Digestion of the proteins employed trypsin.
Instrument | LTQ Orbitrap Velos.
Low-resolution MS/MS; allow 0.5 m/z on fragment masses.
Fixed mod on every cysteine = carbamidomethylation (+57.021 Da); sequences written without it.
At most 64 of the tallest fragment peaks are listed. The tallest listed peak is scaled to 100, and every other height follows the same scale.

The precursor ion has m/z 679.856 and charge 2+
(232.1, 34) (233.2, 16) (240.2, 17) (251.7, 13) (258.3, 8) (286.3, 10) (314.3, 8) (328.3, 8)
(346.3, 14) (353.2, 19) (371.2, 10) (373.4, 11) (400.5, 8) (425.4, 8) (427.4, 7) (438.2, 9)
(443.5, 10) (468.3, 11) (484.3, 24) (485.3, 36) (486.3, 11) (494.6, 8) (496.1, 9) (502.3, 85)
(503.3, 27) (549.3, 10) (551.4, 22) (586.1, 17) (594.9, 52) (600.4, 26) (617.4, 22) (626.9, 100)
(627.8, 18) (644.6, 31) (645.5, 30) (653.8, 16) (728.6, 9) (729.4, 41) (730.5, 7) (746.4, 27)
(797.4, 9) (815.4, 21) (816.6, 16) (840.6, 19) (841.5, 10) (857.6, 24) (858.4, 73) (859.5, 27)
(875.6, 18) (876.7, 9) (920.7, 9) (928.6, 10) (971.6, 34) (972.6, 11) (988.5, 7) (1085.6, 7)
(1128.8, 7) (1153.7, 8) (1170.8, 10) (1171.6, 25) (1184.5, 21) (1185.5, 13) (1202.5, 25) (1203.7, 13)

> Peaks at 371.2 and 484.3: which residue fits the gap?
The spacing of 113.1 matches leucine or isoleucine (L/I), whose residue mass is 113.1.

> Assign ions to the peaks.
502.3 (y4+); 617.4 (y5+); 746.4 (y6+); 875.6 (y7+); 438.2 (y7++); 988.5 (y8+); 551.4 (y9++); 594.9 (y10++); 644.6 (y11++); 258.3 (b3+); 371.2 (b4+); 484.3 (b5+); 857.6 (b8+); 971.6 (b9+); 1184.5 (b11+); 314.3 (y2-NH3+); 485.3 (y4-NH3+); 600.4 (y5-NH3+); 729.4 (y6-NH3+); 858.4 (y7-NH3+); 1171.6 (y10-NH3+); 240.2 (b3-H2O+); 353.2 (b4-H2O+); 486.3 (y4-NH3+ isotope); 503.3 (y4+ isotope); 730.5 (y6-NH3+ isotope); 859.5 (y7-NH3+ isotope); 876.7 (y7+ isotope); 972.6 (b9+ isotope); 1185.5 (b11+ isotope)

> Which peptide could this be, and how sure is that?
AVSLIEEDNGRR - 99%

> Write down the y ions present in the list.
y4, y5, y6, y7, y8, y9, y10 and y11.

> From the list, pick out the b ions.
b3, b4, b5, b8, b9 and b11.

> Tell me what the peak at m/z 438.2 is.
m/z 438.2 is labelled y7++, which refers to the last 7 residues (EEDNGRR), charge 2+.